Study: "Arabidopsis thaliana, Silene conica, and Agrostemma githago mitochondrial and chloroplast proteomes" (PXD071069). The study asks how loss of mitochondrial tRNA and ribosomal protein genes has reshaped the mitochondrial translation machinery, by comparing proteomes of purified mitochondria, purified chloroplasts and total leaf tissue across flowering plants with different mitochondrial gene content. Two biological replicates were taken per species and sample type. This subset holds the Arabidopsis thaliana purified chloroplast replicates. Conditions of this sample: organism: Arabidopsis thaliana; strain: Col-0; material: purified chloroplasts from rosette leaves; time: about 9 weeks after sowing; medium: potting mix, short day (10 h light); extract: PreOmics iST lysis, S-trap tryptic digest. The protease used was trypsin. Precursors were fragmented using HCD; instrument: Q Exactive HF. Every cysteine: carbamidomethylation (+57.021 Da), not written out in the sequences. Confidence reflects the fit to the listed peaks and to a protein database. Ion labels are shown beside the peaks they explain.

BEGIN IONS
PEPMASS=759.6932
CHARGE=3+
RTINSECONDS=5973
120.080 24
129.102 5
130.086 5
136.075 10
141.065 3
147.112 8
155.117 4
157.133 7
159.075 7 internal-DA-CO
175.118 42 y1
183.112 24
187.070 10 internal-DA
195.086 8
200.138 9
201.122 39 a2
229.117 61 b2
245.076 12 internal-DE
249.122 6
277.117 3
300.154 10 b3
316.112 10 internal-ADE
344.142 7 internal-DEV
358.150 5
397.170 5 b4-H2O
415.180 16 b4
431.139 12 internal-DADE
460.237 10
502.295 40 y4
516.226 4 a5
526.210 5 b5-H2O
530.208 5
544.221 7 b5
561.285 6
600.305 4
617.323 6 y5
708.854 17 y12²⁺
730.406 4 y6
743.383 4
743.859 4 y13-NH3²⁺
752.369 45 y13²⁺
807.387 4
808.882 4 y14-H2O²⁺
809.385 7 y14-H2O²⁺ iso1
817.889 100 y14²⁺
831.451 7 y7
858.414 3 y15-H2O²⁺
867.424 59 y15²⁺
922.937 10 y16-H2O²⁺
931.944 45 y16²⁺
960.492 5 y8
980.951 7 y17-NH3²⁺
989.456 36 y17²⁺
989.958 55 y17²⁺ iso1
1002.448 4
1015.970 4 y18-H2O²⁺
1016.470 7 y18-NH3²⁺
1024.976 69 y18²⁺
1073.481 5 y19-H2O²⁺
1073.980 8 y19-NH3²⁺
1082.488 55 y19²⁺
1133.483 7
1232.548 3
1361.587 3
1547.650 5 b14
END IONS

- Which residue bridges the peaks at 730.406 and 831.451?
  A gap of 101.045 fits threonine (T), residue mass 101.048.

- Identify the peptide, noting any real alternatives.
  - LDADEVMSGNREETLDLVDR (0.99)

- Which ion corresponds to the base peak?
  That peak, m/z 817.889, is y14²⁺: the last 14 residues (MSGNREETLDLVDR), charge 2+.